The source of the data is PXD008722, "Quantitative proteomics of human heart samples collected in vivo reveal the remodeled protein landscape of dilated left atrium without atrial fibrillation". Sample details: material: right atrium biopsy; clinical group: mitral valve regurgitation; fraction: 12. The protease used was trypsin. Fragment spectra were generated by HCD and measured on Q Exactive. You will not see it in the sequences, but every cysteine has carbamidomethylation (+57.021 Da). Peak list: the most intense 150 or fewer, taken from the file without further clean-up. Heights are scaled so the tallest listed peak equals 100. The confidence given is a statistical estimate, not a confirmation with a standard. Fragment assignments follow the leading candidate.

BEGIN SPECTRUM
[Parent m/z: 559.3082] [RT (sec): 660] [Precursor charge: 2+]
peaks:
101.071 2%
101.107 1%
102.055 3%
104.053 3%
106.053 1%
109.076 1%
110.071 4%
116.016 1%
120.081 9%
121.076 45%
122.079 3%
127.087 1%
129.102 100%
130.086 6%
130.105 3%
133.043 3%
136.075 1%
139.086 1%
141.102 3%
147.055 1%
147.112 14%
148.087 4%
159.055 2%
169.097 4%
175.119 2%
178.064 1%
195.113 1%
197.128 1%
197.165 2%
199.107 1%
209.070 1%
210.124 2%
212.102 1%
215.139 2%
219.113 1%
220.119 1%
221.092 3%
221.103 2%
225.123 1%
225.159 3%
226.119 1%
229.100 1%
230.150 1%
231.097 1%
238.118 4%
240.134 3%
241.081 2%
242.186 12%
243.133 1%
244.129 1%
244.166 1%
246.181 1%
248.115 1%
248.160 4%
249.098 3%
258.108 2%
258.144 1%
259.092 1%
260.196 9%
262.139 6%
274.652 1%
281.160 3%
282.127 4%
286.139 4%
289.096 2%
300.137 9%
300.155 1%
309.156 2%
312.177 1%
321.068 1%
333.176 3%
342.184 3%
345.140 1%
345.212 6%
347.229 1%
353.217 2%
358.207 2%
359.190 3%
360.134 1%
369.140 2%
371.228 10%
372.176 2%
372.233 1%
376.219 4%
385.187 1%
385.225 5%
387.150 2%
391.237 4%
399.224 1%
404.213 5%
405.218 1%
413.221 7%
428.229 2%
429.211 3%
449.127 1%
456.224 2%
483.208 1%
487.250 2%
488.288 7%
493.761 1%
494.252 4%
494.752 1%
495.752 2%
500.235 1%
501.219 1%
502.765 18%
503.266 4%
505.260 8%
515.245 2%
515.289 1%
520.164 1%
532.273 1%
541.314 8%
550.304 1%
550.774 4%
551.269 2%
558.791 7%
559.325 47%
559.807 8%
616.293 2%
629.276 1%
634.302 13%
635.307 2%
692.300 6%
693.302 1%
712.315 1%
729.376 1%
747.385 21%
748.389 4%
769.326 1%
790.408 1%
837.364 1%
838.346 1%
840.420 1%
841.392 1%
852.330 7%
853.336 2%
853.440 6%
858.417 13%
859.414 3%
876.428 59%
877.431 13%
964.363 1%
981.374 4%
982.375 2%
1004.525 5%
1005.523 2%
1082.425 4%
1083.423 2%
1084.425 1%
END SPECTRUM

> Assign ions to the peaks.
129.102 y1-H2O | 876.428 y7 | 747.385 y6 | 502.765 y8²⁺ | 147.112 y1 | 858.417 y7-H2O | 877.431 y7 iso1 | 634.302 y5 | 242.186 b2 | 371.228 b3 | 505.260 y4 | 130.086 y1-NH3 | 1004.525 y8 | 748.389 y6 iso1 | 248.160 y2 | 503.266 y8²⁺ iso1 | 376.219 y3 | 494.252 y8-NH3²⁺ | 859.414 y7-H2O iso1 | 130.105 y1-H2O iso1 | 359.190 y3-NH3 | 225.159 b2-NH3 | 102.055 imm. E | 353.217 b3-H2O | 358.207 y3-H2O | 487.250 y4-H2O | 616.293 y5-H2O | 387.150 int(EEQ) | 1005.523 y8 iso1 | 101.071 imm. Q | 635.307 y5 iso1 | 369.140 int(EEQ-H2O) | 372.176 int(Q[Deamidated]IE) | 230.150 y2-H2O | 729.376 y6-H2O | 501.219 int(Q[Deamidated]IEE) | 500.235 int(IEEQ) | 493.761 y8-H2O²⁺ | 244.129 y4-H2O²⁺ | 550.304 prec-H2O²⁺ | 494.752 y8-NH3²⁺ iso1 | 101.107 imm. K | 372.233 b3 iso1

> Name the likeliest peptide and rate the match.
LKQ[Deamidated]IEEQTK
Conf.: 0.99
Close rivals: none in contention

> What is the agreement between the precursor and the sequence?
From the calculated m/z, 559.3086, an error of -0.7 ppm follows.

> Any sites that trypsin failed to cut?
The sequence shows 1: after K2.

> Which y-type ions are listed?
y1, y2, y3, y4, y5, y6, y7 and y8.

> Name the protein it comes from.
Moesin (MSN, P26038), residues 351 to 359.